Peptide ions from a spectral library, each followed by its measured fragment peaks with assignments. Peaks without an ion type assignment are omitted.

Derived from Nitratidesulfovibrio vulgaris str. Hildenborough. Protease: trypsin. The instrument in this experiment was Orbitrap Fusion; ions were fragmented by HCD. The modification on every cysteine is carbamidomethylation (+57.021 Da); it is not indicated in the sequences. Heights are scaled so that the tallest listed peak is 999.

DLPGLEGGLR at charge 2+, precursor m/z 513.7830
155.08 232 int(PG)
175.12 54 y1
201.12 565 a2
397.21 65 int(PGLE)
399.73 999 y8(2+)
402.25 264 y4
531.29 347 y5
644.38 198 y6
701.40 851 y7
798.45 785 y8
P(correct): 0.99

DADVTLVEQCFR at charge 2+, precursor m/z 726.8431
159.08 140 a2
175.12 56 y1
187.07 232 b2
201.12 43 int(VT)
286.14 38 int(ADV)
298.14 45 int(DVT-H2O)
302.10 814 b3
316.15 40 int(DVT)
373.17 108 a4
401.17 105 b4
482.22 132 y3
484.21 119 b5-H2O
502.22 59 b5
597.29 103 b6-H2O
610.28 208 y4
721.31 29 y5-H2O
722.30 38 y5-NH3
739.32 665 y5
838.39 818 y6
951.48 492 y7
1035.50 39 y8-NH3
1052.52 999 y8
1151.59 62 y9
P(correct): 0.99

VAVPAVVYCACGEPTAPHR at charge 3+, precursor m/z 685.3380
133.04 101 imm(C(cam))
141.10 54 int(PA-CO)
143.12 242 a2
169.10 395 int(PA)
171.11 991 b2
175.12 89 y1
268.17 519 int(AVP)
270.18 87 b3
339.24 167 a4
339.69 344 y6(2+)
367.24 266 b4
409.23 448 y3
480.27 93 y4
581.32 59 y5
678.37 999 y6
759.34 54 y13(2+)
864.44 300 y8
892.92 193 y16(2+)
1024.47 345 y9
1095.51 263 y10
1255.53 208 y11
1418.60 204 y12
P(correct): 0.99